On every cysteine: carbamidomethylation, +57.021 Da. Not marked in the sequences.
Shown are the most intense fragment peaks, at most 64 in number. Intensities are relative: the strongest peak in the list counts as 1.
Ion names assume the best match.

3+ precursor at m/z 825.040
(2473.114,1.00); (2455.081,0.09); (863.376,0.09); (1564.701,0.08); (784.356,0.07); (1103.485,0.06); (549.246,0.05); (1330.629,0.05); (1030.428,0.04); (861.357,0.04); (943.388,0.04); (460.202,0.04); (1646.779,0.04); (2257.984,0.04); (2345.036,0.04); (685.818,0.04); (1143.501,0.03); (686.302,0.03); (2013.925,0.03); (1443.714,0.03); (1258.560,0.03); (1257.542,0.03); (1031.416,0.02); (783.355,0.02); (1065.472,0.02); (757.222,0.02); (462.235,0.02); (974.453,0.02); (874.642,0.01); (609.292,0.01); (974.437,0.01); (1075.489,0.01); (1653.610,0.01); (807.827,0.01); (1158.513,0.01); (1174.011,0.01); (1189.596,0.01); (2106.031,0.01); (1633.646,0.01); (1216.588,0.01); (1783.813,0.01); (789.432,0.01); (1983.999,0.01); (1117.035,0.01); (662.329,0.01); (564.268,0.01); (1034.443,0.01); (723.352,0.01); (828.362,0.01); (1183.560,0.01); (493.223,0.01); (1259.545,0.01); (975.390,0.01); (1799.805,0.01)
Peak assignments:
y5 549.246
y6 +H 686.302
y7 +P 783.355
y8 +C 943.388
y9 +S 1030.428
y10 +L 1143.501
y11 +N 1257.542
y12 2+ +L 685.818
y19 2013.925
y21 +ED 2257.984
y22 +S 2345.036
b4 460.202
b9 861.357
b10 +L 974.437
b11 +E 1103.485
b12 +L 1216.588
b13 +N 1330.629
b14 +L 1443.714
a11 1075.489
prec 2473.114
Candidate sequences:
1. KSEDSGADALELNLSCPHGMGER (almost certain, 99%)
PTMs: only the fixed ones
Theoretical neutral mass: 2472.1009 Da
Share of listed intensity explained: 69%
Bond coverage: 13 of 22
Measured neutral mass: 2472.098 Da

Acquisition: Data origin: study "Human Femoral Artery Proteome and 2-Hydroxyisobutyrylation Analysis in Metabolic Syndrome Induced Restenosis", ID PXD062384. The sample derives from Homo sapiens. The peptides come from proteins digested with trypsin. MS/MS acquired on timsTOF Pro. The software merged each recognised isotope cluster into one peak at charge 1.